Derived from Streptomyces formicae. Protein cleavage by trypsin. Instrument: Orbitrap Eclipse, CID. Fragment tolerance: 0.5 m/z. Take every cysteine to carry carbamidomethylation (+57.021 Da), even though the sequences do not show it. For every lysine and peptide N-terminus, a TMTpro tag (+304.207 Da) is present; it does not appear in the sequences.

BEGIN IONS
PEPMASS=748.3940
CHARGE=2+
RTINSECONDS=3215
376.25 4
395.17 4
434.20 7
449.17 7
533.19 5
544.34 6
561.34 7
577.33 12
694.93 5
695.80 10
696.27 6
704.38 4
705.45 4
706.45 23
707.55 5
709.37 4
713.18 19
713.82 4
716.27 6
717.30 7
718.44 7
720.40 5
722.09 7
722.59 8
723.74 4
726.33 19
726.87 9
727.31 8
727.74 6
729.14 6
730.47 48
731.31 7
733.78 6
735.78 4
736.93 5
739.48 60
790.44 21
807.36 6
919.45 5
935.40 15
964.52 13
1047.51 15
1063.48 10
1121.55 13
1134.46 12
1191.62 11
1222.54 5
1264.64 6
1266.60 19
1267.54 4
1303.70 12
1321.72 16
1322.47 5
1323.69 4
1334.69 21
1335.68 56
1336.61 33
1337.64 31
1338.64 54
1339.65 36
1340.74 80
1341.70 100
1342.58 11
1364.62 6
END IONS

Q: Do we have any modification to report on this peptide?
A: No, there is none to report.

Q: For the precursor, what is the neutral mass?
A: Take the m/z, subtract 1.00728, multiply what remains by 2, and you get 1494.773 Da.

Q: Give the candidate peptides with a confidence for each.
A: GSGAETQWTVR, probability 99%

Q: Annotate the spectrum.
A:
449.17  b2+
544.34  y4-NH3+
561.34  y4+
577.33  b4+
706.45  b5+
707.55  b5+ isotope
739.48  precursor-H2O++
790.44  y6+
807.36  b6+
919.45  y7+
935.40  b7+
1047.51  y9+
1121.55  b8+
1134.46  y10+
1222.54  b9+
1303.70  b10-H2O+
1321.72  b10+

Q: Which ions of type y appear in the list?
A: y4, y6, y7, y9 and y10.

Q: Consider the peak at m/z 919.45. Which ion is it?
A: Identity of m/z 919.45: y7+ - the last 7 residues (ETQWTVR), charge 1+.